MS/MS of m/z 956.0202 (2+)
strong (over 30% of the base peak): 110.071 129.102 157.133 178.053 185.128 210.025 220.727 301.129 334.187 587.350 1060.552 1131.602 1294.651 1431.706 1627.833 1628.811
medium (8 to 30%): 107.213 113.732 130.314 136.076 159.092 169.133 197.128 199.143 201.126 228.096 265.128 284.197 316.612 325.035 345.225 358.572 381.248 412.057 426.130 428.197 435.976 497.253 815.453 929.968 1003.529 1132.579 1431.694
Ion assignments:
* 345.225 = y3
* 587.350 = y5
* 815.453 = y7
* 1003.529 = y9
* 1060.552 = y10
* 1131.602 = y11
* 1294.651 = y12
* 1431.706 = y13
* 1627.833 = y15
* 185.128 = b2
* 284.197 = b3
* 381.248 = b4
* 157.133 = a2
* 169.133 = internal VP-CO
* 197.128 = internal VP
* 301.129 = internal HY
* 334.187 = internal PVH
* 110.071 = H immonium
* 136.076 = Y immonium
What it could be: {"AIVPVHYAGSTLDLEGLR": "firm, 99%"}
Formula: C86H139N23O26
Error: -0.2 ppm
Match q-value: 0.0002
Measured neutral mass: 1910.026 Da
Order not fixed by the main ion series: A1-I2, S10-T11, L12-D13, L14-E15, G16-R18

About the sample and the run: The peptides come from proteins digested with trypsin. Instrument | Orbitrap Fusion. Note that fragments of known charge are reported as if singly charged.